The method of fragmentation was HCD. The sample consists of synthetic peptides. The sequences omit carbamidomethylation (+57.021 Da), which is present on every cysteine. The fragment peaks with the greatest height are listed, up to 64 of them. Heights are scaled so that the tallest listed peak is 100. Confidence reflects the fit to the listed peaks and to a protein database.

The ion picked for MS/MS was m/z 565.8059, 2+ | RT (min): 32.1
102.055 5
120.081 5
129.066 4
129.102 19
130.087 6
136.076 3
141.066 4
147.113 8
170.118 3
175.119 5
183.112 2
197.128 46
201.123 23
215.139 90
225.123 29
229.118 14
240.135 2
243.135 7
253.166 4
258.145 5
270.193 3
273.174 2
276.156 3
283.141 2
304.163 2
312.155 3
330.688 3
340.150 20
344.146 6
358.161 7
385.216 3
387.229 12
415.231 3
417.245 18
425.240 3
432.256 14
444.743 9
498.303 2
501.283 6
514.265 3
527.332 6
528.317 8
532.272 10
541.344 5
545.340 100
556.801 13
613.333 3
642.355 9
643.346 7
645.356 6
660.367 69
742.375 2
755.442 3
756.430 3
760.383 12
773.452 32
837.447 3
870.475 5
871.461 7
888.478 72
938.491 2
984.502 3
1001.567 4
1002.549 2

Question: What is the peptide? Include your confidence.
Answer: ELDLDLREK
Estimated probability: 99%

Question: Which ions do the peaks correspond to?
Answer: 102.055 a1, 129.102 y1-H2O, 130.087 y1-NH3, 147.113 y1, 201.123 int(LD-CO), 215.139 a2, 225.123 b2-H2O, 229.118 int(LD), 243.135 b2, 258.145 y2-H2O, 270.193 int(LR), 273.174 y4 2+, 276.156 y2, 330.688 y5 2+, 340.150 b3-H2O, 344.146 int(DLD), 358.161 b3, 387.229 y6 2+, 415.231 y3-NH3, 432.256 y3, 444.743 y7 2+, 498.303 int(LDLR), 501.283 y8 2+, 514.265 int(DLRE), 527.332 y4-H2O, 528.317 y4-NH3, 545.340 y4, 556.801 precursor-H2O 2+, 642.355 y5-H2O, 643.346 y5-NH3, 660.367 y5, 755.442 y6-H2O, 756.430 y6-NH3, 773.452 y6, 837.447 b7-H2O, 870.475 y7-H2O, 871.461 y7-NH3, 888.478 y7, 984.502 b8, 1001.567 y8

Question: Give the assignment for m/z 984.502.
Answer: Identity of m/z 984.502: b8 - the first 8 residues (ELDLDLRE), charge 1+.

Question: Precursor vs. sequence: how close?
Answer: The mass error is -0.6 ppm, as the calculated m/z is 565.8062.